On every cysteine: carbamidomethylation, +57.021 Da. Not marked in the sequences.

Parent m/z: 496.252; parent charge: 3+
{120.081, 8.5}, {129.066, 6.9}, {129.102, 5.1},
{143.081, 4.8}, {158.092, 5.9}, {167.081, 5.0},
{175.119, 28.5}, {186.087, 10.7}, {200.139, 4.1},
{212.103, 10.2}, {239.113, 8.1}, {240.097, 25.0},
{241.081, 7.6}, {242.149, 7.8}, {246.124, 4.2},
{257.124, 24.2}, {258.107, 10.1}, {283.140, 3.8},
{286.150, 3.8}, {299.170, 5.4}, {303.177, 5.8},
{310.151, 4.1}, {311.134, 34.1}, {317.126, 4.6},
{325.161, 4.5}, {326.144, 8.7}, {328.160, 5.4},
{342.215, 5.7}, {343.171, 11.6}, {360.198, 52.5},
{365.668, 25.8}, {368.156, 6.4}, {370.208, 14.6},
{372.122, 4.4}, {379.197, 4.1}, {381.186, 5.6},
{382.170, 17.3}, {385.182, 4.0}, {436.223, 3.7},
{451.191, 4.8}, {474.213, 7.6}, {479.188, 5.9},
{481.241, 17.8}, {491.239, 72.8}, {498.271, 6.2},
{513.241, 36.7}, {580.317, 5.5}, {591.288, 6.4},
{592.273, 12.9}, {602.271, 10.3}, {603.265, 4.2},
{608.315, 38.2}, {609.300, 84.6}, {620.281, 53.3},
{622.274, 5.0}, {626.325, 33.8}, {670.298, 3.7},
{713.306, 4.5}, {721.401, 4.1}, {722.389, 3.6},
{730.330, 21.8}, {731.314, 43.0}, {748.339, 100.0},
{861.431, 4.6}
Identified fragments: y1 = 175.119 | y2 = 303.177 | y3 = 360.198 | y4 = 491.239 | y4^2 = 246.124 | y5 = 620.281 | y6 = 748.339 | y7 = 861.431 | b2 = 257.124 | b3 = 328.160 | b5 = 513.241 | b6 = 626.325 | y1-NH3 = 158.092 | y2-NH3 = 286.150 | y3-NH3 = 343.171 | y4-NH3 = 474.213 | y5-H2O = 602.271 | y6-H2O = 730.330 | y6-NH3 = 731.314 | y6-H2O^2 = 365.668 | b2-H2O = 239.113 | b2-NH3 = 240.097 | b3-H2O = 310.151 | b3-NH3 = 311.134 | b4-H2O = 381.186 | b4-NH3 = 382.170 | b6-H2O = 608.315 | b6-NH3 = 609.300 | b7-H2O = 721.401 | b7-NH3 = 722.389 | internal AA = 143.081 | internal AN = 186.087 | internal IQ = 242.149 | internal QE = 258.107 | internal ANL = 299.170 | internal MGQ = 317.126 | internal AANL = 370.208 | internal QAAN = 385.182
Peptide matches:
* QQAANLIQEMGQR [0.99]
PTMs: none
Molecular formula: C60H103N21O21S
Theoretical neutral mass: 1485.7358 Da
Cleavages seen: 10 of 12
Measured neutral mass: 1485.734 Da

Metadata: This one is from Homo sapiens. Protease for the digest: trypsin. Acquired with HCD fragmentation.